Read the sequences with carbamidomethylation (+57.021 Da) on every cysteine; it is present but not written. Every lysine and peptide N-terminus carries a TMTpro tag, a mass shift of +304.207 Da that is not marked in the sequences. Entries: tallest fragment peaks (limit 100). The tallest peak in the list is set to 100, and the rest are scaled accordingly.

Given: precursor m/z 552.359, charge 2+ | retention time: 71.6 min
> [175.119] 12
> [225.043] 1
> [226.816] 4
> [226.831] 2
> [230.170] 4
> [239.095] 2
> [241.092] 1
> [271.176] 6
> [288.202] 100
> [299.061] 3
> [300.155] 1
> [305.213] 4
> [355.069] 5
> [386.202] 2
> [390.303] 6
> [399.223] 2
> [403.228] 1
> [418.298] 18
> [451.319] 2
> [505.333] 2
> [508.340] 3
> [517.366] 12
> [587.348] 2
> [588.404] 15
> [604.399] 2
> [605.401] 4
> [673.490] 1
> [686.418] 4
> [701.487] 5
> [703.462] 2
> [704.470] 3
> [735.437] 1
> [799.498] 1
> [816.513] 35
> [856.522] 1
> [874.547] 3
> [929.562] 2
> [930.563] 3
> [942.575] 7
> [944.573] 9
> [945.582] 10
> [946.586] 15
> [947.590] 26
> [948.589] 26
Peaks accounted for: y1 175.119 | y2-NH3 271.176 | y2 288.202 | internal AID 300.155 | cleaved tag 305.213 | y3-NH3 386.202 | a1 390.303 | internal VAID 399.223 | y3 403.228 | b1 418.298 | b2 517.366 | y5 587.348 | b3 588.404 | a4 673.490 | y6 686.418 | b4 701.487 | b5 816.513
Best match: IVAIDLR (confidence 65%); else IVAIDIR (confidence 30%)
Leucine and isoleucine cannot be told apart here.
Measured neutral mass: 1102.703 Da

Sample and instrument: Material from Bdellovibrio bacteriovorus HD100 was analysed. Recorded for this sample: strain: HD100 and K-12 MG1655; material: cell pellet; genotype: wild type; medium: Ca/HEPES buffer. The proteins underwent trypsin digestion. Recorded on Orbitrap Fusion Lumos.